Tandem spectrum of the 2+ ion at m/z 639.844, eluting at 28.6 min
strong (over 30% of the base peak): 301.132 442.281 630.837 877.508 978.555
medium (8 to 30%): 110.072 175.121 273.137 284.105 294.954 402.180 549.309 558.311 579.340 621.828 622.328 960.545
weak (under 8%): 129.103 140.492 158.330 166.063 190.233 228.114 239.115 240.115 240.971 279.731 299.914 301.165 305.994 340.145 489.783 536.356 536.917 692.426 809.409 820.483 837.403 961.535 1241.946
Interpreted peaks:
175.121  y1
442.281  y4
579.340  y5
692.426  y6
820.483  y7
877.508  y8
978.555  y9
489.783  y9(2+)
558.311  y10(2+)
301.132  b2
402.180  b3
837.403  b7
960.545  y9-H2O
961.535  y9-NH3
549.309  y10-H2O(2+)
273.137  a2
809.409  a7
630.837  precursor-H2O(2+)
239.115  HT internal
110.072  imm. H
Best candidate: YHTGQLHPAVR, probability 99%
Monoisotopic mass: 1277.6629 Da; Bond coverage: 8 of 10; Organism: Homo sapiens

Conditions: The sample was obtained from Homo sapiens. Peptides were fragmented with HCD.